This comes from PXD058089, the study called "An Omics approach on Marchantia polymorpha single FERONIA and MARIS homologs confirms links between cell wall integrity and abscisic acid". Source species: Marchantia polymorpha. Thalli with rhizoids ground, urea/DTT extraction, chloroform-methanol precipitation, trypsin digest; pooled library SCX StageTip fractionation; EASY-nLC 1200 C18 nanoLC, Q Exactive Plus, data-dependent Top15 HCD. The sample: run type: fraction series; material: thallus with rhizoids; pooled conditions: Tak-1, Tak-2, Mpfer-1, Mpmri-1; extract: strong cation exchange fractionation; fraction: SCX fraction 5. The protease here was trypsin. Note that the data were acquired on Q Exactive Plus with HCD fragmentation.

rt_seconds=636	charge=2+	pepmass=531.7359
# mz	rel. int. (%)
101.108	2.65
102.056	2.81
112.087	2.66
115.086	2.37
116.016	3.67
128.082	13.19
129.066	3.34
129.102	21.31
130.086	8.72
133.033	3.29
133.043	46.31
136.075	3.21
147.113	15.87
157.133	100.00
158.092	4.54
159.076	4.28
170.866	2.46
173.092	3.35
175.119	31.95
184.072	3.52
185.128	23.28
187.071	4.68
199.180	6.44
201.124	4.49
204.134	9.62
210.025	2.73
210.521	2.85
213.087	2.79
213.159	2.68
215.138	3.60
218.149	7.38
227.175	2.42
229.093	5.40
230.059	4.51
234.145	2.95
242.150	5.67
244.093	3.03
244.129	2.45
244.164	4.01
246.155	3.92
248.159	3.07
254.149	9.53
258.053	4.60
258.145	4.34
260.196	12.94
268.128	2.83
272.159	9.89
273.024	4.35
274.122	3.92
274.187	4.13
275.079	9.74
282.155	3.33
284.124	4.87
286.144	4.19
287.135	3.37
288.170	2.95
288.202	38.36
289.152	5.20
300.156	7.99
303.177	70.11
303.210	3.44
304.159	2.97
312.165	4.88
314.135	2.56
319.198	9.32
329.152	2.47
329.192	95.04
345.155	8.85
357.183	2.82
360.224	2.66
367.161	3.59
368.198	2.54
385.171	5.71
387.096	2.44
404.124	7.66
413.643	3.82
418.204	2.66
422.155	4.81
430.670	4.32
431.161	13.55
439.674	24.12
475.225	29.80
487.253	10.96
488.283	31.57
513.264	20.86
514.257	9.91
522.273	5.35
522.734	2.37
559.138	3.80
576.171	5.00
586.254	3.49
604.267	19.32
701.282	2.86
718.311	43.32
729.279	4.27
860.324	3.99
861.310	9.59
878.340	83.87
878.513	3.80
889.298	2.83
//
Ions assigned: 102.056 E immonium | 112.087 R-NH3 immonium | 133.043 C(cam) immonium | 157.133 a2 | 158.092 y1-NH3 | 159.076 int EG-CO | 175.119 y1 | 185.128 b2 | 187.071 int EG | 244.093 int NE | 274.122 int IC(cam) | 275.079 int C(cam)N | 303.177 y2 | 345.155 b3 | 404.124 int C(cam)NE | 418.204 y3 | 430.670 y7-H2O 2+ | 431.161 y7-NH3 2+ | 439.674 y7 2+ | 475.225 y4 | 522.734 precursor-H2O 2+ | 586.254 y5-H2O | 604.267 y5 | 701.282 y6-NH3 | 718.311 y6 | 860.324 y7-H2O | 861.310 y7-NH3 | 878.340 y7
Shortlist:
1. AIC(cam)NEGDQR (almost certain, 99%)
Elemental formula: C40H67N15O17S
Precursor mass error: +1.2 ppm
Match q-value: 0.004
Cleavage: one end was not made by the enzyme
Residues the ladder does not order: A1-I2